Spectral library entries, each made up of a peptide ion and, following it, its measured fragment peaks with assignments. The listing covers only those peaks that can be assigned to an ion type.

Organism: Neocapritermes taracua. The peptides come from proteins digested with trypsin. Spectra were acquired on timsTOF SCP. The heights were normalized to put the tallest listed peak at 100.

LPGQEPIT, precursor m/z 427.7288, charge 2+
[283.138, 21] int(PGQ)
[396.221, 21] b4
[507.251, 34] b5-H2O
[525.259, 100] b5
[604.298, 8] b6-H2O
[622.313, 34] b6
[735.399, 13] b7
Certainty: 85%